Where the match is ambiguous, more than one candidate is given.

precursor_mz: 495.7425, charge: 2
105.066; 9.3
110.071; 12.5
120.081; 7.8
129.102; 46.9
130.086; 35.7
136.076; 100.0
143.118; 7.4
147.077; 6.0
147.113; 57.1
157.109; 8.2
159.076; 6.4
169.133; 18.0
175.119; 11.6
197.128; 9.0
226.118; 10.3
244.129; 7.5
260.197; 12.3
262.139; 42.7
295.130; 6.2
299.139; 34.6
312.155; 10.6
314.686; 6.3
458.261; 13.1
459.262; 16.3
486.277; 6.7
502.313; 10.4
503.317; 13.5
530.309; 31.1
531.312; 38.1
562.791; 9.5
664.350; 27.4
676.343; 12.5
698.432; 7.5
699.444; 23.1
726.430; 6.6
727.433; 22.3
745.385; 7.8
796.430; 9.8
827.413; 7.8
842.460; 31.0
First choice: YYSTTDLK
Confidence: 98%
Formula: C45H67N9O16
Theoretical neutral mass: 989.4706 Da
Precursor mass error: -0.1 ppm
Explained intensity: 44%
Backbone bonds with an ion: 4 of 7
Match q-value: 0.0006
Precursor neutral mass: 989.470 Da
Fragment matches:
ion	m/z
y1 +K	147.113
y2 +L	260.197
y6	664.350
y7 +Y	827.413
y1-H2O	129.102
y1-NH3	130.086
y4-H2O	458.261
a2	299.139
imm Y	136.076

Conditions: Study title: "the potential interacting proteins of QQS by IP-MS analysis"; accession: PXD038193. Material from Arabidopsis thaliana was analysed. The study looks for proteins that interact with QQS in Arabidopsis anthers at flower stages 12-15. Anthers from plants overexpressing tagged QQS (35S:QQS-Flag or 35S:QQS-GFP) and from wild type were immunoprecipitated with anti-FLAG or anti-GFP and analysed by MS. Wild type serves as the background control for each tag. Sample conditions: material: anthers; time: flower stage 12-15; genotype: QQS overexpression (35S:QQS-GFP); extract: anti-GFP immunoprecipitation. The protein sample was treated with trypsin for digestion. Note that the data were acquired on LTQ with HCD fragmentation.